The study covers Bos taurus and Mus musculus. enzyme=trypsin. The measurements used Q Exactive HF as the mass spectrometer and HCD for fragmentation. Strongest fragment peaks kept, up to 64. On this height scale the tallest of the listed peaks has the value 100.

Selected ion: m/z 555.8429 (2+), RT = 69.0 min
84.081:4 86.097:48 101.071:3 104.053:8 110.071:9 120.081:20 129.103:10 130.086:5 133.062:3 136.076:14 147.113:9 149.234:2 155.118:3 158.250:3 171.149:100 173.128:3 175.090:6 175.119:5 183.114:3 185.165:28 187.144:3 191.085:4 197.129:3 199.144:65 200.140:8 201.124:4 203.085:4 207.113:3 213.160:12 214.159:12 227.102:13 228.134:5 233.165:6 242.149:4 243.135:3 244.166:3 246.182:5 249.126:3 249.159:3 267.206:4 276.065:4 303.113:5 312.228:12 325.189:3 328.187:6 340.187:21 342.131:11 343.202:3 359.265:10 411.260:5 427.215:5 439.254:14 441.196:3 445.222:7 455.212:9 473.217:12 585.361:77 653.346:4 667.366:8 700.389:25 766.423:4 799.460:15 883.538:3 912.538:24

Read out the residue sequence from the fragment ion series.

With a charge of 2+, the precursor at m/z 555.8429 amounts to 1109.671 Da as a neutral molecule.

The y ladder begins at 19.018 (water plus a proton) and is read from the C-terminus:
y1 147.113: +128.095 = K
y2 246.182: +99.069 = V
y3 359.265: +113.083 = L/I
y5 585.361: +226.096 = a gap that may be E + P (this step gives no order)
y6 700.389: +115.028 = D
y7 799.460: +99.071 = V
y8 912.538: +113.078 = L/I
From the last y ion to the whole peptide (MH+): 198.14 = maybe V + V

b series, reading in from the N-terminus, initial value a proton (1.007):
b2 199.144: +198.137 = maybe V + V
b3 312.228: +113.084 = L/I

From these steps alone: <198.137>LVD<226.096>LVK. L = Leu or Ile.

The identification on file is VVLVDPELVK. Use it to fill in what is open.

The gap of 198.137 is VV, calculated 198.137.
The gap of 226.096 is PE, calculated 226.095.
Its calculated mass is 1109.670 Da, and the precursor gives 1109.671.

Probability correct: 99%
Fragment annotation: 171.149 a2; 585.361 y5; 199.144 b2; 86.097 Imm-L/I; 185.165 internal VL-CO; 700.389 y6; 912.538 y8; 340.187 internal PEL; 799.460 y7; 439.254 internal PELV; 227.102 internal PE; 312.228 b3; 213.160 internal VL; 342.131 internal DPE; 359.265 y3; 129.103 y1-H2O; 147.113 y1; 455.212 internal DPEL; 328.187 internal LVD; 130.086 y1-NH3; 246.182 y2; 84.081 Imm-K-NH3; 441.196 internal VDPE; 243.135 internal EL